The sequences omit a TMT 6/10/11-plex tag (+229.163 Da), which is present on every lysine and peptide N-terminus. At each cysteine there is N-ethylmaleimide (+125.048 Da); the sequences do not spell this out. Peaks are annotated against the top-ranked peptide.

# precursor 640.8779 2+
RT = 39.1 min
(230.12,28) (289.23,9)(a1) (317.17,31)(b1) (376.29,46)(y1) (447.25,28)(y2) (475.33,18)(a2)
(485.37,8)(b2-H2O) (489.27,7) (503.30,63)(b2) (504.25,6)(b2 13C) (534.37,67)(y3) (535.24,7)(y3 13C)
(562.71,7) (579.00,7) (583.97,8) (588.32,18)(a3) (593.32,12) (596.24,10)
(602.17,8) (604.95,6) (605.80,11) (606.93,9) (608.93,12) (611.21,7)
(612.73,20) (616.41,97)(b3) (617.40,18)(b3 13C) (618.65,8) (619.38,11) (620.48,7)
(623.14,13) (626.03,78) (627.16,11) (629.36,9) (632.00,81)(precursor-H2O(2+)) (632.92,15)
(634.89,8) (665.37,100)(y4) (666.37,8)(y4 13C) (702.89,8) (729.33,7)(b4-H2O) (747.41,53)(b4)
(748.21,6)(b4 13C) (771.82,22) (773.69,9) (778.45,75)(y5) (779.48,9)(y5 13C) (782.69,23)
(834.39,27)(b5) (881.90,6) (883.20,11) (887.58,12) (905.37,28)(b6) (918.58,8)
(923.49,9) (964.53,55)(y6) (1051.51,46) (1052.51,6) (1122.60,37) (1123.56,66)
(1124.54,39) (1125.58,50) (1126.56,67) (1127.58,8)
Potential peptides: {"SWLMSAK": "confident"}
Modified residues: only the fixed ones; Chemical formula: C53[13C]8H99N11[15N]2O14S; Intensity explained: 54%; Bond coverage: 6 of 6; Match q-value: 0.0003; Protein: alpha-1,2-Mannosidase (Man1c1, Q6NXK9); Location: 394-400; Organism: Mus musculus; Observed mass: 1279.741 Da

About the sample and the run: The sample originates from Mus musculus. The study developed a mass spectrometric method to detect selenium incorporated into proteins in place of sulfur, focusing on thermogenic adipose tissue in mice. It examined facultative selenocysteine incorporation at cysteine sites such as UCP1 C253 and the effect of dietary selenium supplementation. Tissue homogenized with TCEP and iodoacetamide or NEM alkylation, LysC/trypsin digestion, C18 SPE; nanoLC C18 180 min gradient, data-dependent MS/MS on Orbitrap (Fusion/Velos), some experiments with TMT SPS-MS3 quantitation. The proteins had been digested by trypsin. The fragmentation method was CID, and the measurements were made on LTQ Orbitrap Velos. Expect fragment mass errors of up to 0.5 m/z.